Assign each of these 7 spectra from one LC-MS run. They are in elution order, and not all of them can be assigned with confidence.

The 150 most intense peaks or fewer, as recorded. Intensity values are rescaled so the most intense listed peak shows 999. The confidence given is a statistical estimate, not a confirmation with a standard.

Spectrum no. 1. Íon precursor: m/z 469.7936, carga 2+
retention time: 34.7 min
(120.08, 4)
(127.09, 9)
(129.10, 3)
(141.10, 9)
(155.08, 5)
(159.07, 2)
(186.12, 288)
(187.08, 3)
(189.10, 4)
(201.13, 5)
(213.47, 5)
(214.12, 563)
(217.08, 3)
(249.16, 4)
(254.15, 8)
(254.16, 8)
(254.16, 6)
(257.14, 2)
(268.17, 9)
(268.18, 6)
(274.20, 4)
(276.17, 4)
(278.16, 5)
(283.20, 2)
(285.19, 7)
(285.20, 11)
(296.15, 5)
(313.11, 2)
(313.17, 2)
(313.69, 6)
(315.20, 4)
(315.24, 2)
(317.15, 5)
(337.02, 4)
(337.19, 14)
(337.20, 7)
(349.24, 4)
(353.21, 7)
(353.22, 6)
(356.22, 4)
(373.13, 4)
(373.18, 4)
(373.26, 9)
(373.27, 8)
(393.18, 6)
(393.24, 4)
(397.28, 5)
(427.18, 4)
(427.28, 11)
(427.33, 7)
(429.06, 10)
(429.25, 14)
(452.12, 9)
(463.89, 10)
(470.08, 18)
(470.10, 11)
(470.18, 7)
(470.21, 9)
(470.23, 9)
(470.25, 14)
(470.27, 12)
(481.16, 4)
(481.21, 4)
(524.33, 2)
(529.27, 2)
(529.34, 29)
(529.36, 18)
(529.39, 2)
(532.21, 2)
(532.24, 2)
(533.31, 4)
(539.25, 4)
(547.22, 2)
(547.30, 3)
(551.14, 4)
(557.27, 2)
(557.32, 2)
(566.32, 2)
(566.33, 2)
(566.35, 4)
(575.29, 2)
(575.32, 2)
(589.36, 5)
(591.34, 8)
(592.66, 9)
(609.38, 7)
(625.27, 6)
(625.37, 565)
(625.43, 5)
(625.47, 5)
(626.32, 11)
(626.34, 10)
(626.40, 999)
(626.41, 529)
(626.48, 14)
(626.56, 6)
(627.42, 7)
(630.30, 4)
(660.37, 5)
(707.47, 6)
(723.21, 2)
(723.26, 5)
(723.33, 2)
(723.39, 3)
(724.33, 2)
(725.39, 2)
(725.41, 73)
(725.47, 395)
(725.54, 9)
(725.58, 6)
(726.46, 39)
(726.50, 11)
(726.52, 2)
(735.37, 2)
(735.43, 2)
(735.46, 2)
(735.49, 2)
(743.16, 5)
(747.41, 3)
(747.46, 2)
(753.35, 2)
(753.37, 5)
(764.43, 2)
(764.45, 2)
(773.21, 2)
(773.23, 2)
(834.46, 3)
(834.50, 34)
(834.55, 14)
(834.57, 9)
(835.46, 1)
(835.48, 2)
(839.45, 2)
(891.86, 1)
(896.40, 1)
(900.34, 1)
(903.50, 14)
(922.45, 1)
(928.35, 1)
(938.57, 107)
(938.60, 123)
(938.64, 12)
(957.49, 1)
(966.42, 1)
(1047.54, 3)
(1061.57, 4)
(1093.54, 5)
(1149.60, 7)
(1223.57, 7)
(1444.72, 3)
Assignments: 373.26: y3, 529.34: y5, 626.40: y6, 725.47: y7, 214.12: b2, 566.33: b6, 764.45: b8, 356.22: y3-NH3, 609.38: y6-NH3, 186.12: a2, 285.20: a3
First choice: NVVPGVVVR - 40%; or another sequence or form - 60%

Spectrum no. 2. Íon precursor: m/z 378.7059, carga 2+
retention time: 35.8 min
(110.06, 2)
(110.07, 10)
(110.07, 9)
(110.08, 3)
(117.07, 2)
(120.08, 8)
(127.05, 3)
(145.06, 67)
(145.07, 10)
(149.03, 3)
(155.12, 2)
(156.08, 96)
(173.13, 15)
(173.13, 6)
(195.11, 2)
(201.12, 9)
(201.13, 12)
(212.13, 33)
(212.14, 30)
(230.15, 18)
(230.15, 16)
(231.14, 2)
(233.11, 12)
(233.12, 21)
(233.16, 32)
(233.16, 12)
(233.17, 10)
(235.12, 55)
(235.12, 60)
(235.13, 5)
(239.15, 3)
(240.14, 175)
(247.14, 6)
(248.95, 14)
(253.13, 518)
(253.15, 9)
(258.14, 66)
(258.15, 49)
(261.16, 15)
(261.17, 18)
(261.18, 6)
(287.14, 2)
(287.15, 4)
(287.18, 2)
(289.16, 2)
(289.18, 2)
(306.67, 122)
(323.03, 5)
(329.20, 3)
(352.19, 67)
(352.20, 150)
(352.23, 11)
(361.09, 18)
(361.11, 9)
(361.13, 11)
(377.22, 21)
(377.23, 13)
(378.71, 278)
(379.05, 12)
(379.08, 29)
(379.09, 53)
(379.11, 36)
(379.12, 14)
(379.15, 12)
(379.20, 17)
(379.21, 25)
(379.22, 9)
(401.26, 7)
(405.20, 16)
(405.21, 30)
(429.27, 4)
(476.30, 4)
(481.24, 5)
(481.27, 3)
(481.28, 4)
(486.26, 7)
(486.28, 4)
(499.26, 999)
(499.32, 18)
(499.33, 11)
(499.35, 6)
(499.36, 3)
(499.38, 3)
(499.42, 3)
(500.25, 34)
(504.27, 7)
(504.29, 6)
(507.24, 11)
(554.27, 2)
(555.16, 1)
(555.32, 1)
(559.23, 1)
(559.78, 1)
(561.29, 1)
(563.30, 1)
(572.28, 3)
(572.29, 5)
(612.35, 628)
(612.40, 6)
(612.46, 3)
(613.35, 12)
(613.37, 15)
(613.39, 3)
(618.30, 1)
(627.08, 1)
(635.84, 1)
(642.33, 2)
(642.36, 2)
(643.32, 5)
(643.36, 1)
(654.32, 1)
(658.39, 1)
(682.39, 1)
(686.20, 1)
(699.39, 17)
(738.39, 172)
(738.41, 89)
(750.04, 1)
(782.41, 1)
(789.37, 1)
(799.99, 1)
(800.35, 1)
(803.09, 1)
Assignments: 156.08: y1, 253.13: y2, 352.20: y3, 499.26: y4, 612.35: y5, 699.39: y6, 145.06: b2, 258.14: b3, 405.21: b4, 240.14: b3-H2O, 486.28: b5-H2O, 230.15: a3, 377.22: a4, 378.71: precursor++, 233.16: IF-CO internal, 261.16: IF internal, 110.07: Imm-H, 120.08: Imm-F, 613.35: y5 M+1
First choice: GSIFVPH - 99%
PTMs: none; Calculated mass: 755.3966 Da; Bond coverage: 6 of 6; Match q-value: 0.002

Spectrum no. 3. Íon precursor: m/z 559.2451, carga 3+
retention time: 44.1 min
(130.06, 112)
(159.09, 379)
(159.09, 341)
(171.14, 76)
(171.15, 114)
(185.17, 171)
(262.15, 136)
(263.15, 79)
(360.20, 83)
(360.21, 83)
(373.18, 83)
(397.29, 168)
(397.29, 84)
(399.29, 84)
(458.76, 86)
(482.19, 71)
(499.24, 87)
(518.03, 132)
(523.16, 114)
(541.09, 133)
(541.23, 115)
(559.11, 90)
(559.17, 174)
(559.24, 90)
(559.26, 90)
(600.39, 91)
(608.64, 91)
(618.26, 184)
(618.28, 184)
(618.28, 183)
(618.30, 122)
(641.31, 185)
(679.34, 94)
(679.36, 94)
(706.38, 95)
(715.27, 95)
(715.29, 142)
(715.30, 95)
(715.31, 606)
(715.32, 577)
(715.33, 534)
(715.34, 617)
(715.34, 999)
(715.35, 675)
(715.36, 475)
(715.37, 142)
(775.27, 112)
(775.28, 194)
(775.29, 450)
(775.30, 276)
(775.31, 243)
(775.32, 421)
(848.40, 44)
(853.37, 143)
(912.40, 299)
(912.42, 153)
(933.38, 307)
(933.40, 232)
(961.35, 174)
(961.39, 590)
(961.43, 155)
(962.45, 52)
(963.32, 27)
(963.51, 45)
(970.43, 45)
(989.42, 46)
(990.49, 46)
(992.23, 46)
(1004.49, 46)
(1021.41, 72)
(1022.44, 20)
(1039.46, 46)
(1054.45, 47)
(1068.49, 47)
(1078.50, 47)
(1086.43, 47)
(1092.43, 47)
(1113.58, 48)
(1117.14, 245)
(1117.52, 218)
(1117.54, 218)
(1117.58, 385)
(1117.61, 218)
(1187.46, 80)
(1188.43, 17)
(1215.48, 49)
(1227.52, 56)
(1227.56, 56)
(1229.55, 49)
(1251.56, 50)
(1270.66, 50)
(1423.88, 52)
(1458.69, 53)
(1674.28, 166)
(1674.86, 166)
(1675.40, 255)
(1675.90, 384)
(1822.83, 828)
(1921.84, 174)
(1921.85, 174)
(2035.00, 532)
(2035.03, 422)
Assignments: no assignments
First choice: none found

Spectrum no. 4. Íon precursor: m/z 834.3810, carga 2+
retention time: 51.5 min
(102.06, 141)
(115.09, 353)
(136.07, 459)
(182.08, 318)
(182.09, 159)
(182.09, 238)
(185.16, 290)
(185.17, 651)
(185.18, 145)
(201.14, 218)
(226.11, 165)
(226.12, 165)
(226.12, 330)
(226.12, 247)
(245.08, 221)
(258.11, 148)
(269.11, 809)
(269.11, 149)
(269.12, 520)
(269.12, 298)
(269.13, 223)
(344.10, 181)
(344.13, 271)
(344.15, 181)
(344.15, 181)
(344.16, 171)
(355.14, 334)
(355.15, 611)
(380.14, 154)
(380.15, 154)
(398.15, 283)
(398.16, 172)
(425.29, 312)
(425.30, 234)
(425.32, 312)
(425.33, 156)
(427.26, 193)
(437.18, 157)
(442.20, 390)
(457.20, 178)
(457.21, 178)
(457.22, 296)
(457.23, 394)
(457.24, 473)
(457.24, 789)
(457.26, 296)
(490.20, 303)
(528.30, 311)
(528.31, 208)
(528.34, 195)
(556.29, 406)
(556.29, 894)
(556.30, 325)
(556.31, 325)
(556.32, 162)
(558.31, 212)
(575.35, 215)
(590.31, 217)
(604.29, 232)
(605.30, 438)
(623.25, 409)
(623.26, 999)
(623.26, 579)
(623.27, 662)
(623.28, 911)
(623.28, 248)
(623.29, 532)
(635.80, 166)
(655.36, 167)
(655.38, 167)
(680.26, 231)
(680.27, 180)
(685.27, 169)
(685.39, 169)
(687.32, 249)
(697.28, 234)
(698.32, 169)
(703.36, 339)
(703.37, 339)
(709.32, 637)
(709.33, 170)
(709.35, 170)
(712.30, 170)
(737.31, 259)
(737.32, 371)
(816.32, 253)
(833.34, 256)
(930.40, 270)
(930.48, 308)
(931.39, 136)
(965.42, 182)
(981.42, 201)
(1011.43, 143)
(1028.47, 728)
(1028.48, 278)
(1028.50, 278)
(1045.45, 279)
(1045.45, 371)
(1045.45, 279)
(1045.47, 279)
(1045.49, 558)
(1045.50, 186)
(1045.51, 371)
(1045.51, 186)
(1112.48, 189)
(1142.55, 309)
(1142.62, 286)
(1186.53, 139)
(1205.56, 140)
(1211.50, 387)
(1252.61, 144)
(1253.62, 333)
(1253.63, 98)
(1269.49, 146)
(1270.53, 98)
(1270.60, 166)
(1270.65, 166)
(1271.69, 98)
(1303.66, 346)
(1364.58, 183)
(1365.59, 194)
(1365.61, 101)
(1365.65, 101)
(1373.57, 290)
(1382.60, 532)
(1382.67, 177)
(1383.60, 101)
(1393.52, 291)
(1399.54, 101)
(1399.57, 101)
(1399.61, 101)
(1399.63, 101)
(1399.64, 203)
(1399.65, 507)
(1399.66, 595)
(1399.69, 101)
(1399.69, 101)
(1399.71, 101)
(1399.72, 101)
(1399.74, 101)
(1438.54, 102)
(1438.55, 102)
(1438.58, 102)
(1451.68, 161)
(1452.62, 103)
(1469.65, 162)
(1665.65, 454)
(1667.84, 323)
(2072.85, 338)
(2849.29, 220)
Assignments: 182.08: y1, 269.12: y2, 398.16: y3, 623.27: y5, 737.31: y6, 1112.48: y9, 457.23: b4, 556.29: b5, 703.37: b6, 1045.50: b9, 1142.55: b10, 1270.60: b11, 1399.65: b12, 380.15: y3-H2O, 1438.58: y12-NH3, 1028.47: b9-NH3, 1252.61: b11-H2O, 1382.60: b12-NH3, 1469.65: b13-NH3, 185.17: a2, 528.31: a5, 102.06: Imm-E, 136.07: Imm-Y, 1383.60: b12-NH3 M+1
First choice: LVDEVFNNNPQESY - 99%
PTMs: none; Calculated mass: 1666.7475 Da; Bond coverage: 9 of 13; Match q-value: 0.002

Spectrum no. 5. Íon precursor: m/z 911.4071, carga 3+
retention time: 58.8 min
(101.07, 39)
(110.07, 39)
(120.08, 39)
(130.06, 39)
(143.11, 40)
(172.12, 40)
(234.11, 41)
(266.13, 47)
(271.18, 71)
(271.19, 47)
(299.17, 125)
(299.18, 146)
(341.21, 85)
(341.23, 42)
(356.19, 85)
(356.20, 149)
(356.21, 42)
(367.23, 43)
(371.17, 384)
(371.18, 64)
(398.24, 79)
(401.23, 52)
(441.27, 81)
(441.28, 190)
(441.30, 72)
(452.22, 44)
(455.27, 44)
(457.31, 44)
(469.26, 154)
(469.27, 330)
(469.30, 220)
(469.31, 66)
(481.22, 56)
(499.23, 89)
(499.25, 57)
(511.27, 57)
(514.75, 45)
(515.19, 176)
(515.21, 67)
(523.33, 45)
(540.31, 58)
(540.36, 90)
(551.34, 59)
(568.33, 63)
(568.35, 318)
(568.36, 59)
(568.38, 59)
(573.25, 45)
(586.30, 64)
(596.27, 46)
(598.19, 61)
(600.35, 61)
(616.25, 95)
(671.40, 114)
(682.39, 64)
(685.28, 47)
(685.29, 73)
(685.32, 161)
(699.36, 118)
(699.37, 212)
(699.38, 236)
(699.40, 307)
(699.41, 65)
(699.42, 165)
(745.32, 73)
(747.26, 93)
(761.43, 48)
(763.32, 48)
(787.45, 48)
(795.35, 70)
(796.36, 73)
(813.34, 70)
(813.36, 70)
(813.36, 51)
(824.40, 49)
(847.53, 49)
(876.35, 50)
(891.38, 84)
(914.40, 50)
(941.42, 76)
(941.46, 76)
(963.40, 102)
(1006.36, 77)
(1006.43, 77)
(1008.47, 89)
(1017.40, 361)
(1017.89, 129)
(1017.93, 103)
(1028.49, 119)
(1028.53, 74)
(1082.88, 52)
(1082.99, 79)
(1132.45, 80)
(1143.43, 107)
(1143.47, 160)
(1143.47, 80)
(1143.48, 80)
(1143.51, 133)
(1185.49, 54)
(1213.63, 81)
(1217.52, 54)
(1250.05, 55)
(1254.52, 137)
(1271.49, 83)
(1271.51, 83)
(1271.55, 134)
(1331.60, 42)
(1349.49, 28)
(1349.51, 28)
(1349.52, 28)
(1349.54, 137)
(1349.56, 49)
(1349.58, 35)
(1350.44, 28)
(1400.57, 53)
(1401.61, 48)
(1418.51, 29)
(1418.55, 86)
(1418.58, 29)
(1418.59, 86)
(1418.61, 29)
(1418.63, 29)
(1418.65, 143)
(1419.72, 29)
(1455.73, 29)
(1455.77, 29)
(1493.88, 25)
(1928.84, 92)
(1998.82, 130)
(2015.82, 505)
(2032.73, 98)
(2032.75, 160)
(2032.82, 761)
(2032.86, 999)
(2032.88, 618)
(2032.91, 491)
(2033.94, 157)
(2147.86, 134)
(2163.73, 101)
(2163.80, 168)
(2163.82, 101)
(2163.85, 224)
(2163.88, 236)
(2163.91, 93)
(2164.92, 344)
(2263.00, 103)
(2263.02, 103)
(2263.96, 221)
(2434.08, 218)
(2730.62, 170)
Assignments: 371.17: y3, 499.23: y4, 685.29: y5, 813.36: y6, 941.42: y7, 1143.48: y9, 1271.55: y10, 1418.59: y11, 2164.92: y18, 2263.96: y19, 2434.08: y21, 1217.52: y21++, 356.19: b4, 469.27: b5, 568.35: b6, 699.38: b7, 1250.05: b22++, 481.22: y4-H2O, 795.35: y6-H2O, 1254.52: y10-NH3, 1401.61: y11-NH3, 2015.82: y17-H2O, 2147.86: y18-NH3, 271.18: a3, 441.28: a5, 401.23: GIVM internal, 515.19: PGC[+57.0215]AE internal, 110.07: Imm-H, 120.08: Imm-F
First choice: GIQGIVMPGC[+57.0215]AETFQDSQQWQHQS - 99%
PTMs: carbamidomethylation on C10; Calculated mass: 2731.2119 Da; Bond coverage: 14 of 23; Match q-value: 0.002

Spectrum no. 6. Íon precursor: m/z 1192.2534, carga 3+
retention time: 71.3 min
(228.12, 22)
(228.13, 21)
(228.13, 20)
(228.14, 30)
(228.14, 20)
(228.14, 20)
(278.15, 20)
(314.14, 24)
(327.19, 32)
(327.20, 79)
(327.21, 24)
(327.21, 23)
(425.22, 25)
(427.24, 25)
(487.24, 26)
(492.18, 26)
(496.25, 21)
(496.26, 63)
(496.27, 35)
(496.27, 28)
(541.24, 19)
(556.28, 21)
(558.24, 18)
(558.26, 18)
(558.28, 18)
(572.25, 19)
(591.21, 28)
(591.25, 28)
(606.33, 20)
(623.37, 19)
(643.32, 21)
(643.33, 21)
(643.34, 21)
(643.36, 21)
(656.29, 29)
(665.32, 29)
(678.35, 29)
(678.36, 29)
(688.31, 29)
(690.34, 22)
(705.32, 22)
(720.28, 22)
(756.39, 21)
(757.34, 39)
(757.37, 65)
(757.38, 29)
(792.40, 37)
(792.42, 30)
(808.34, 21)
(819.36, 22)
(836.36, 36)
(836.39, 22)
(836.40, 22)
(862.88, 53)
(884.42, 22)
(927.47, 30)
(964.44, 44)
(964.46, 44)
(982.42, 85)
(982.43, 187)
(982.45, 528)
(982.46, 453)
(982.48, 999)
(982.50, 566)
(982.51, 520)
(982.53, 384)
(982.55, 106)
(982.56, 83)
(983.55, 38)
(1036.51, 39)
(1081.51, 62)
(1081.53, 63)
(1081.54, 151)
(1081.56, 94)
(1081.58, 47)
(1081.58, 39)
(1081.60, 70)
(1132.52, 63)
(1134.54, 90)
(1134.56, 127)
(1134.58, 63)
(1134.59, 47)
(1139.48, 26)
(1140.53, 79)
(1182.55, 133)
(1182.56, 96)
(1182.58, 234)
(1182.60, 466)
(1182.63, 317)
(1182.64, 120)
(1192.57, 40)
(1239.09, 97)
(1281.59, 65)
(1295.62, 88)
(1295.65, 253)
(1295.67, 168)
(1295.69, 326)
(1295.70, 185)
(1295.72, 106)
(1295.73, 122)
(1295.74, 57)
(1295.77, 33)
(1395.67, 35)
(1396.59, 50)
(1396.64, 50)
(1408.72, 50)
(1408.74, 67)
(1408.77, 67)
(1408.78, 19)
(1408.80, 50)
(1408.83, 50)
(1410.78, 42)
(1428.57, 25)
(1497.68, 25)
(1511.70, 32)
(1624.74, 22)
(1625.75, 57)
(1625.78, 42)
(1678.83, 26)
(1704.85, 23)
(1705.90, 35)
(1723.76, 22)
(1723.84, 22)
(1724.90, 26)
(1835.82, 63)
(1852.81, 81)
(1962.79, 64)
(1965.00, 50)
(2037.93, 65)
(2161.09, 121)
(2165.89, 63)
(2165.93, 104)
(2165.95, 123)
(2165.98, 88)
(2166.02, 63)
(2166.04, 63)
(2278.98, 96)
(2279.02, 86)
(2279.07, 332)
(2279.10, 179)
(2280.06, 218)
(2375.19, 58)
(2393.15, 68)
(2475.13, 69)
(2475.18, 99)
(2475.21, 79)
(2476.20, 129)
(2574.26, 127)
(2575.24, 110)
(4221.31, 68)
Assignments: 278.15: y2, 425.22: y3, 496.26: y4, 643.33: y5, 757.37: y6, 982.48: y8, 1081.54: y9, 1182.60: y10, 1295.69: y11, 1408.77: y12, 1624.74: y29++, 228.14: b2, 327.20: b3, 678.36: b6, 792.40: b7, 964.44: b9, 1134.56: b11, 1396.64: b13, 1511.70: b14, 1625.75: b15, 1140.53: b21++, 2393.15: b22, 1704.85: y15-NH3, 2161.09: y19-H2O, 1081.53: y19-NH3++, 1835.82: b17-H2O, 982.45: b18-H2O++, 1239.09: b23-NH3++, 2575.24: b24-H2O
First choice: VQVVN[+0.9840]HNGDAVFDDNVEQGQLLTVPQNFAFMK - 75%; or VQVVNHN[+0.9840]GDAVFDDNVEQGQLLTVPQNFAFMK - 20%

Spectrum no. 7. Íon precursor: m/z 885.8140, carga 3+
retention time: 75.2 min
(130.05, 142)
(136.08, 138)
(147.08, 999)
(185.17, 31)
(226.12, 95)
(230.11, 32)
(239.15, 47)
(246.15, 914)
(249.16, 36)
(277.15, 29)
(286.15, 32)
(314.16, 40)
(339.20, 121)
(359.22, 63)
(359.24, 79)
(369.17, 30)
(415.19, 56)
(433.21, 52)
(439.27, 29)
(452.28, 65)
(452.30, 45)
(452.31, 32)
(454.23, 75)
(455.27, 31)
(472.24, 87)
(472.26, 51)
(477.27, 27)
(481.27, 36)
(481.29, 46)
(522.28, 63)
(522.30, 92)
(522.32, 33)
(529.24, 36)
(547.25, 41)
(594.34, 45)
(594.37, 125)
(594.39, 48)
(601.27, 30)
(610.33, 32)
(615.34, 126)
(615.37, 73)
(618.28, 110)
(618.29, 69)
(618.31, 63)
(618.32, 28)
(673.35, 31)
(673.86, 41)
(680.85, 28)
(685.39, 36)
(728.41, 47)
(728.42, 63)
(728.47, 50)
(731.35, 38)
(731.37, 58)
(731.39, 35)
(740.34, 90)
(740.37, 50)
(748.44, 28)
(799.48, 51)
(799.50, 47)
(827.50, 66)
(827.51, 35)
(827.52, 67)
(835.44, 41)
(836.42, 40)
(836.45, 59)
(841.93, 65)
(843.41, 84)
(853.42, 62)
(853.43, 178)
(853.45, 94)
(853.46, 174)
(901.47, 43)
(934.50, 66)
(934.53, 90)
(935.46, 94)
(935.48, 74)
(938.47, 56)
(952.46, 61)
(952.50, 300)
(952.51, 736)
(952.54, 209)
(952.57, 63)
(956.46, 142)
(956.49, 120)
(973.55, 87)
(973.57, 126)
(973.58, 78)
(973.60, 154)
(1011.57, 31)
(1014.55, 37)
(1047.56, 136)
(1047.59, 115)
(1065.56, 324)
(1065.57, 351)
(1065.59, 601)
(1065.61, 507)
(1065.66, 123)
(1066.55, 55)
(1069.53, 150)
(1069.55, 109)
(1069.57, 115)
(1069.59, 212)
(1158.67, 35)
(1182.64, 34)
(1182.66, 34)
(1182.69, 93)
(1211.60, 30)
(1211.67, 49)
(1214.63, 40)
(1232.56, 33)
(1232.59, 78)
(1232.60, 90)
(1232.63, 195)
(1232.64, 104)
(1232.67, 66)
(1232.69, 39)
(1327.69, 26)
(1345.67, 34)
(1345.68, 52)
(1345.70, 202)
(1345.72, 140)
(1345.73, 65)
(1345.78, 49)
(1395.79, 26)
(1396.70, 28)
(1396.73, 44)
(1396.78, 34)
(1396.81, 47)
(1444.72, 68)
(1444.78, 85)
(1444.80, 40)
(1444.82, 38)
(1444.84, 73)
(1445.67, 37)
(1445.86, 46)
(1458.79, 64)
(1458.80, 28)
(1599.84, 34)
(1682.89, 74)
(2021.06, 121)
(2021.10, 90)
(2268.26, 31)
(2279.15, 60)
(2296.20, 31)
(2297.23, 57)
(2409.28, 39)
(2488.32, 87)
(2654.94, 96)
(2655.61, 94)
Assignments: 147.08: y1, 246.15: y2, 522.30: y4, 973.57: y8, 1158.67: y10, 472.24: b4, 740.37: b7, 853.43: b8, 952.51: b9, 1065.59: b10, 1396.73: b13, 1682.89: b16, 2021.06: b19, 2297.23: b21, 130.05: y1-NH3, 2296.20: y21-NH3, 2409.28: y22-NH3, 454.23: b4-H2O, 835.44: b8-H2O, 836.42: b8-NH3, 934.50: b9-H2O, 935.48: b9-NH3, 1047.59: b10-H2O, 1232.64: b12-NH3, 339.20: PQL internal, 433.21: PSFT internal, 547.25: PSFTN internal, 136.08: Imm-Y
First choice: QTIEPNGLVLPSFTNAPQLLYIVQ - 99%
PTMs: none; Calculated mass: 2654.4320 Da; Bond coverage: 13 of 23; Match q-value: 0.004

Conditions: Sample: Gossypium hirsutum. Sample details: material: cottonseed meal protein isolate; treatment: gossypol removal (phosphoric acid in ethanol). Enzymatic digestion was performed using trypsin. Run on TripleTOF 6600.